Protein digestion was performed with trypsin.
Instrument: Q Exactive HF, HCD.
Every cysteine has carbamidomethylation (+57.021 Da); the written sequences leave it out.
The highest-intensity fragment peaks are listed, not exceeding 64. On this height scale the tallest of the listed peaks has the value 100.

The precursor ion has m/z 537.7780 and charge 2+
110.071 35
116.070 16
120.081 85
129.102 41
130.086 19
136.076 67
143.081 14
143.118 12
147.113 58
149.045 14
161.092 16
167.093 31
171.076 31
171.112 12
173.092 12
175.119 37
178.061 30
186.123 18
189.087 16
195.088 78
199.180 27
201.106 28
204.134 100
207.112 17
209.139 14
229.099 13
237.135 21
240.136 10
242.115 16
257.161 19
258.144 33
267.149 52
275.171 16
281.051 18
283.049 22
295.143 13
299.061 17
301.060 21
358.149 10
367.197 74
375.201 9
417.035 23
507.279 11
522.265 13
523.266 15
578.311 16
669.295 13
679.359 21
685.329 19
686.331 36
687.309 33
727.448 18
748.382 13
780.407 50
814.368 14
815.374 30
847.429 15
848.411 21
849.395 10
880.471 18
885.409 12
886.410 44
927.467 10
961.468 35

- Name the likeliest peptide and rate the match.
  FFTTASSSVK
Match confidence: confident

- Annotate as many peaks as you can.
  120.08 F immonium
129.10 y1-H2O
130.09 y1-NH3
147.11 y1
267.15 a2
295.14 b2
507.28 y5
578.31 y6
679.36 y7
780.41 y8
927.47 y9

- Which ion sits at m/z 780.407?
  m/z 780.407: y8, the last 8 residues (TTASSSVK), charge 1+.

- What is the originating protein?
  Ribosomal L1 domain-containing protein 1 (RSL1D1, A4FV97), residues 454 to 463; the same sequence is also encoded elsewhere (other genes: 1).